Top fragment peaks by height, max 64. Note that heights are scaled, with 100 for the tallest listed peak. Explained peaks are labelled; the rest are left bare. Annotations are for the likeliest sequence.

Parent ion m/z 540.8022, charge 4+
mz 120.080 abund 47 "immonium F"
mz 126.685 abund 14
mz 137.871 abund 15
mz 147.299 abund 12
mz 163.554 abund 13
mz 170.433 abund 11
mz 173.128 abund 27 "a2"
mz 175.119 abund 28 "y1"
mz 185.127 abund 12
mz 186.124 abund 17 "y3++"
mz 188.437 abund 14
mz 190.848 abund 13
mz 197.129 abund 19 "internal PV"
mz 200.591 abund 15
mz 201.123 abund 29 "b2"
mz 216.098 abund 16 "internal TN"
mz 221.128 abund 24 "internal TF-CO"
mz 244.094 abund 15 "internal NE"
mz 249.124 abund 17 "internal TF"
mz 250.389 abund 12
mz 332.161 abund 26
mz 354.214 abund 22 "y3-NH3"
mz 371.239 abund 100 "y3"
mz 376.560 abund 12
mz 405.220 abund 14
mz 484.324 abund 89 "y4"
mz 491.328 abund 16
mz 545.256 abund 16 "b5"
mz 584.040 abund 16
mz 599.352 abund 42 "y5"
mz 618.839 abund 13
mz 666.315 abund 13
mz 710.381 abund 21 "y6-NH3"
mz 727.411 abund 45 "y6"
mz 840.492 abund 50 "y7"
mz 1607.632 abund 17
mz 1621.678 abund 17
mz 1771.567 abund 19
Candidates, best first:
1. VTNETLTLTFTVLQDIPVR | fairly high
Formula: C97H162N24O31
Mass error: -1.9 ppm
Intensity explained: 68%
Backbone bonds with an ion: 8 of 18
Source protein: Alpha-2-macroglobulin (A2M, Q7SIH1)
Position in protein: 1458-1476
Observed mass: 2159.180 Da
Order taken from the database: V1-T2, N3-T5, L6-V12, P17-V18

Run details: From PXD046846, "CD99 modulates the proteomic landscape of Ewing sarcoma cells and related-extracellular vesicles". Sample: Homo sapiens. Recorded for this sample: strain: TC-71; material: extracellular vesicles from cell culture medium; health: Ewing sarcoma; medium: IMDM with 10% vesicle-depleted fetal bovine serum; time: 24 h conditioning; extract: RIPA lysate, tryptic digest. For digestion, trypsin was used. Spectra were acquired on Q Exactive.